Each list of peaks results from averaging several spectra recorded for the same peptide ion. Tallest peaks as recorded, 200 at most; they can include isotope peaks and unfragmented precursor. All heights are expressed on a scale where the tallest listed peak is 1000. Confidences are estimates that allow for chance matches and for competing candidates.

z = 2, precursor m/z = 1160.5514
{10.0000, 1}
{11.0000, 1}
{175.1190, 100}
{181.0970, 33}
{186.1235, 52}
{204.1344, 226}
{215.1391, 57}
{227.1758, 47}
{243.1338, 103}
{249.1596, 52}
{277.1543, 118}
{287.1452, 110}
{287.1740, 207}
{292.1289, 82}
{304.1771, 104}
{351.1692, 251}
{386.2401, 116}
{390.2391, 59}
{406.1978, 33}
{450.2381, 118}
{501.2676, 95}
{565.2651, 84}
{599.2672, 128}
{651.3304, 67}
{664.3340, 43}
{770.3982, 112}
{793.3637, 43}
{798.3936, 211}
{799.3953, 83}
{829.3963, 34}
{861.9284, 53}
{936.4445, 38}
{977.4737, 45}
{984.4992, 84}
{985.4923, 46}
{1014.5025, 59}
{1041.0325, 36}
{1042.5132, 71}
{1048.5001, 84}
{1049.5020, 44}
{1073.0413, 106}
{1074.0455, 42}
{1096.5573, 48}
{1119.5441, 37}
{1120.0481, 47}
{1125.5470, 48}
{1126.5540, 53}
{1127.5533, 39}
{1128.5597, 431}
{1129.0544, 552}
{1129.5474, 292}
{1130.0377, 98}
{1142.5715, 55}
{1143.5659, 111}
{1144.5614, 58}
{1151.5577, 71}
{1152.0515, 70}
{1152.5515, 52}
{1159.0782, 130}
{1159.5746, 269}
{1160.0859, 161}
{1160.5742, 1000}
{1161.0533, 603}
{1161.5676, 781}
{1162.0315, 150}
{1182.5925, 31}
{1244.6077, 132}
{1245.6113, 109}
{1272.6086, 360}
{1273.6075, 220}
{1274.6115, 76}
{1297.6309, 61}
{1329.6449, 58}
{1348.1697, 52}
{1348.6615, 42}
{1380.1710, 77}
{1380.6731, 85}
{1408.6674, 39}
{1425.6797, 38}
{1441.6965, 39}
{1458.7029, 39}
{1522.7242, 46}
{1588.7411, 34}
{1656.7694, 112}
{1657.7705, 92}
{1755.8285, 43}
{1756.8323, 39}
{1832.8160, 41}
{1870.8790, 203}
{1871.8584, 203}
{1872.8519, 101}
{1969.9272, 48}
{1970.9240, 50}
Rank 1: FRPSYFPFTEPSAEVDVM(ox)GK (0.80); or FRPSYFPFTEPSAEVN(deam)VM(ox)GK (0.10)
Explained peaks under the best match: y2-H2O = 186.1235, y2 = 204.1344, b2-NH3 = 287.1452, y3-CH4SO = 287.1740, b2 = 304.1771, y3 = 351.1692, y4-CH4SO = 386.2401, y4 = 450.2381, y5-CH4SO = 501.2676, y5 = 565.2651, internal-PSAEVD = 599.2672, b5 = 651.3304, y6 = 664.3340, a6 = 770.3982, b6 = 798.3936, b6 isotope = 799.3953, y10-CH4SO = 984.4992, y10-CH4SO isotope = 985.4923, b8 = 1042.5132, y10 = 1048.5001, y10 isotope = 1049.5020, b9-H2O = 1125.5470, b9-H2O isotope = 1126.5540, b9-H2O 2nd isotope = 1127.5533, p-CH4SO²⁺ = 1128.5597, p-CH4SO²⁺ isotope = 1129.0544, p-CH4SO²⁺ 2nd isotope = 1129.5474, p-CH4SO²⁺ 3rd isotope = 1130.0377, b9 = 1143.5659, b9 isotope = 1144.5614, p-H2O²⁺ = 1151.5577, p-H2O²⁺ isotope = 1152.0515, p-H2O²⁺ 2nd isotope = 1152.5515, a10 = 1244.6077, a10 isotope = 1245.6113, b10 = 1272.6086, b10 isotope = 1273.6075, b10 2nd isotope = 1274.6115, y14-CH4SO = 1458.7029, y14 = 1522.7242, b14 = 1656.7694, b14 isotope = 1657.7705, b15 = 1755.8285, b15 isotope = 1756.8323, b16 = 1870.8790, b16 isotope = 1871.8584, b16 2nd isotope = 1872.8519, b17 = 1969.9272, b17 isotope = 1970.9240

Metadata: Sample: Escherichia coli. The method of fragmentation was HCD.